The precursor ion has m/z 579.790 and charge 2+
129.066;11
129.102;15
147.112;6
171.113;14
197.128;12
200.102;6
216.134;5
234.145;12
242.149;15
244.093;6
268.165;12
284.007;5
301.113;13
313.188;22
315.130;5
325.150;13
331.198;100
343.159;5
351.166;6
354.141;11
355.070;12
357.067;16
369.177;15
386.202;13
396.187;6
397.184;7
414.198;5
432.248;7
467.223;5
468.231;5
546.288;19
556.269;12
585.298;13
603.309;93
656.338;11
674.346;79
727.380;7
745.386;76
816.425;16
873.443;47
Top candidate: GDLGAAAGGGTPSK 0.99
PTMs: none; Chemical formula: C47H79N15O19; Calculated monoisotopic mass: 1157.5677 Da; Cleavages seen: 10 of 13; Species: Homo sapiens; Order not shown by the fragments: G1-L3
Interpreted peaks: int. GA (129.066) | y1-H2O (129.102) | y1 (147.112) | int. LG (171.113) | int. GAA (200.102) | y2-H2O (216.134) | y2 (234.145) | int. LGA (242.149) | y3-H2O (313.188) | b4-H2O (325.150) | y3 (331.198) | b4 (343.159) | a5 (386.202) | b5-H2O (396.187) | b5 (414.198) | y4 (432.248) | b6-H2O (467.223) | y6 (546.288) | b7 (556.269) | y7-H2O (585.298) | y7 (603.309) | y8-H2O (656.338) | y8 (674.346) | y9-H2O (727.380) | y9 (745.386) | y10 (816.425) | y11 (873.443)

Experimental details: The sample material stems from Homo sapiens. How were the ions fragmented? By HCD.